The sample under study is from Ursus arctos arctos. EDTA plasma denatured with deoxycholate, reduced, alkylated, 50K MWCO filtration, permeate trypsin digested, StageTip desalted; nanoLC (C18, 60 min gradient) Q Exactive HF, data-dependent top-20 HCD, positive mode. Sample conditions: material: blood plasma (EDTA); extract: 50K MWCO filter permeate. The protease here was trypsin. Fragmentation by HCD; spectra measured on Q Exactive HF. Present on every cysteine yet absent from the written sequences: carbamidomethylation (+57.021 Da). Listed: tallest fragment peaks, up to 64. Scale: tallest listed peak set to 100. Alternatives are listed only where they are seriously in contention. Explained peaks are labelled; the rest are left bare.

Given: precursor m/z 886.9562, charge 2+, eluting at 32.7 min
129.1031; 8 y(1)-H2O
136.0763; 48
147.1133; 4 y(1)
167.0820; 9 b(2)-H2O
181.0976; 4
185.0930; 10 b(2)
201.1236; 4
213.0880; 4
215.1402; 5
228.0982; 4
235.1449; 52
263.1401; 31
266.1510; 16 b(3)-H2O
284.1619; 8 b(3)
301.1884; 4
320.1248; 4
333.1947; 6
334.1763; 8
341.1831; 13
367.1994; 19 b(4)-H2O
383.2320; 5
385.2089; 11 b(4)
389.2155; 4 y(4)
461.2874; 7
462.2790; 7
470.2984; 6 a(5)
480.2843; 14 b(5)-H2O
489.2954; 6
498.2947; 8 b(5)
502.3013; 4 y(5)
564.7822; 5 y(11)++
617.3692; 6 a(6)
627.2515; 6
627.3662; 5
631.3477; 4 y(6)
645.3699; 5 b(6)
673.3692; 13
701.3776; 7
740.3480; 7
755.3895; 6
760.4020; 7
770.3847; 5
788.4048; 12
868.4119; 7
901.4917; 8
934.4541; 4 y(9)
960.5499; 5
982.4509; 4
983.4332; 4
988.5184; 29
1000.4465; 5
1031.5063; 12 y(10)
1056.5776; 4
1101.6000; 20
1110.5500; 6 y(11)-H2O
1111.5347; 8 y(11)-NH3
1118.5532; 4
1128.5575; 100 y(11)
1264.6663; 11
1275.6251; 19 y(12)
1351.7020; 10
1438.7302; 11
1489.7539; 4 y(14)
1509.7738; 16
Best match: PSVTLFPPSSEELGANK - confident
Formula: C79H125N19O27 | Calculated monoisotopic mass: 1771.8992 Da | Precursor error: -0.8 ppm | Bonds covered: 11 of 16 | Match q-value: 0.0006 | Precursor neutral mass: 1771.898 Da | Peptide ends: one end was not made by the enzyme